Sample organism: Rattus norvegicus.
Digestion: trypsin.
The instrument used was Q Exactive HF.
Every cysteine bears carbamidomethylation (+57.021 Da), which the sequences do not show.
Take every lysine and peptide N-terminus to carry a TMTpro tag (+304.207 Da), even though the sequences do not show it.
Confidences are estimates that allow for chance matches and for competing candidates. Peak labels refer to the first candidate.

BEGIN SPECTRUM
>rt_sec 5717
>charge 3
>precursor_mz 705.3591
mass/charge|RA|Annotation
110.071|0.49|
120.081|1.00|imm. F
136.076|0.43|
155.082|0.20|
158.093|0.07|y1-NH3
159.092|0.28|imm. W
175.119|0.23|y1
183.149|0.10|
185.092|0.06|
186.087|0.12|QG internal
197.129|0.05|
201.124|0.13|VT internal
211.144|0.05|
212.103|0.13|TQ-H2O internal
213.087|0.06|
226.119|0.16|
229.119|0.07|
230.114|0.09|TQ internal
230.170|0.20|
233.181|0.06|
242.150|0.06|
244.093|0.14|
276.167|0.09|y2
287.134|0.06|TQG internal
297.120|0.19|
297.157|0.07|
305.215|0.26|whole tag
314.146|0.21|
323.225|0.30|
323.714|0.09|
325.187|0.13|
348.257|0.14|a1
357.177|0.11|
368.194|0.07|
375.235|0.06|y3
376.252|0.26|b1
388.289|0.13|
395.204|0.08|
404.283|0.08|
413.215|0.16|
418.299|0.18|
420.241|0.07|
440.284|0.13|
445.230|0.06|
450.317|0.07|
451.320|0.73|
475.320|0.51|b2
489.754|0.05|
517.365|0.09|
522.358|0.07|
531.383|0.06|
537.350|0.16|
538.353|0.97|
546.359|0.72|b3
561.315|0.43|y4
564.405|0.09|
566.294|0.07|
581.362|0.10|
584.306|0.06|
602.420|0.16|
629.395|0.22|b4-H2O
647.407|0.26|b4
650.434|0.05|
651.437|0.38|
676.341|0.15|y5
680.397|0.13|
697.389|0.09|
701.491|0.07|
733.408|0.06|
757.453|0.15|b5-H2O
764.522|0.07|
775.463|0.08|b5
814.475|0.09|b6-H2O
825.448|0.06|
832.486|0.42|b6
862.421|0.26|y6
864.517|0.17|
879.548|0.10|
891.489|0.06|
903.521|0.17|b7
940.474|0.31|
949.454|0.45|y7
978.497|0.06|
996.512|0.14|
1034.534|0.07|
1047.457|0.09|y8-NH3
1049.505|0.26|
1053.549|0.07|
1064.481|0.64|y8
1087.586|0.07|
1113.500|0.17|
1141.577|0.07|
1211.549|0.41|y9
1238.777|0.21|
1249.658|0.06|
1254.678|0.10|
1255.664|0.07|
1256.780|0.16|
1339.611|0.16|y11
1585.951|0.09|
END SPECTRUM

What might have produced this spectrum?
AVATQGAFN(deam)SWDWVTR 0.99

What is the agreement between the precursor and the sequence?
The calculated m/z equals 705.3591; accordingly, the error equals +0.1 ppm.

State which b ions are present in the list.
b1, b2, b3, b4, b5, b6 and b7.

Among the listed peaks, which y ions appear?
y1, y2, y3, y4, y5, y6, y7, y8, y9 and y11.

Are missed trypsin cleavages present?
No missed cleavages.